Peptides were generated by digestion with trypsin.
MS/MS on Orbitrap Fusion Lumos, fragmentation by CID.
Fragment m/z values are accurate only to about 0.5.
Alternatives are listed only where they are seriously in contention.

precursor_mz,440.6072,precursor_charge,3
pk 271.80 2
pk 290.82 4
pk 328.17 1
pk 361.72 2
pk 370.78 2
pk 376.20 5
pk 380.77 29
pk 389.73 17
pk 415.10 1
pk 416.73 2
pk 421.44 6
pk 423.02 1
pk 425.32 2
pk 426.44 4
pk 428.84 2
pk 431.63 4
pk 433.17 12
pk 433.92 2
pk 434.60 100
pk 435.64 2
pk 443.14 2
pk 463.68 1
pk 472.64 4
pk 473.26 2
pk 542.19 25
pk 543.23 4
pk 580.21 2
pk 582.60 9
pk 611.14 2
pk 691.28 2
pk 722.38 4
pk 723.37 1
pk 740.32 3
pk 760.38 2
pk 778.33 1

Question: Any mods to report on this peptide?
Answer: Yes, namely a TMT 6/10/11-plex tag on the N-terminus and a TMT 6/10/11-plex tag on K8.

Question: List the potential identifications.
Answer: (+229.16)-NVVPTFGK(+229.16)
Certainty: near certain, 99%

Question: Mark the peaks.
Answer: 361.72: b(5)-H2O++ | 370.78: b(5)++ | 376.20: y(1) | 380.77: y(5)-H2O++ | 389.73: y(5)++ | 433.17: y(2) | 434.60: prec-H2O+++ | 443.14: b(2) | 472.64: b(7)++ | 542.19: b(3) | 543.23: b(3) isotope | 580.21: y(3) | 722.38: b(5)-H2O | 723.37: b(5)-H2O isotope | 740.32: b(5) | 760.38: y(5)-H2O | 778.33: y(5)

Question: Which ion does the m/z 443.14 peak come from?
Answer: It is b(2) at m/z 443.14: the first 2 residues (NV), charge 1+.

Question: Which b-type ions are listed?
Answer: b2, b3, b5 and b7.